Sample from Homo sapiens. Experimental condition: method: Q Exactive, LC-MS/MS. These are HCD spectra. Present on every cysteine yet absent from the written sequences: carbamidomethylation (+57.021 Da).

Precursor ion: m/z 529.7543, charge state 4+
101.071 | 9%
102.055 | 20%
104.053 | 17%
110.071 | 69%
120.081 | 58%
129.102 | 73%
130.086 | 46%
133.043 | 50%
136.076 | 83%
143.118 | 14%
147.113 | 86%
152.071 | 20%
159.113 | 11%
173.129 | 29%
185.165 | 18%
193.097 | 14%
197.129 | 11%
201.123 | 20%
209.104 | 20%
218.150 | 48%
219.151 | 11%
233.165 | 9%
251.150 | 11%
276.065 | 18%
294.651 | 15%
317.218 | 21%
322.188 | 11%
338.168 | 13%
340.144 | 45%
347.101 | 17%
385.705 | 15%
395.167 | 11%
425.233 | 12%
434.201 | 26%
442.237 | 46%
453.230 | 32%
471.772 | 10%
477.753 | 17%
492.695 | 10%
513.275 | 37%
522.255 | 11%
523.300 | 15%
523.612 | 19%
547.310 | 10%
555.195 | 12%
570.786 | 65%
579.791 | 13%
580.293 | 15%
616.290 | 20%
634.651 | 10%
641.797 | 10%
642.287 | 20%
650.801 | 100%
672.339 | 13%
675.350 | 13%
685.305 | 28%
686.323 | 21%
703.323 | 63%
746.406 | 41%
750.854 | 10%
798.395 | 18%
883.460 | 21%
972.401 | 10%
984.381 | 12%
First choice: MAHLYSLCDAAHAQTEVAK (confidence 99%)
Modified residues: only the fixed ones; Precursor error: +0.2 ppm; Precursor neutral mass: 2114.988 Da
Interpreted peaks: 147.11 -> y1, 218.15 -> y2, 317.22 -> y3, 159.11 -> y3++, 547.31 -> y5, 746.41 -> y7, 883.46 -> y8, 442.24 -> y8++, 477.75 -> y9++, 513.28 -> y10++, 570.79 -> y11++, 650.80 -> y12++, 434.20 -> y12+++, 750.85 -> y14++, 340.14 -> b3, 453.23 -> b4, 616.29 -> b5, 703.32 -> b6, 129.10 -> y1-H2O, 130.09 -> y1-NH3, 201.12 -> y2-NH3, 641.80 -> y12-H2O++, 642.29 -> y12-NH3++, 685.31 -> b6-H2O, 798.40 -> b7-H2O, 425.23 -> a4, 209.10 -> int AH, 251.15 -> int HL, 276.07 -> int CD, 322.19 -> int AHL, 347.10 -> int CDA, 395.17 -> int DAAH, 101.07 -> imm Q, 102.06 -> imm E, 104.05 -> imm M, 110.07 -> imm H, 133.04 -> imm C(cam), 136.08 -> imm Y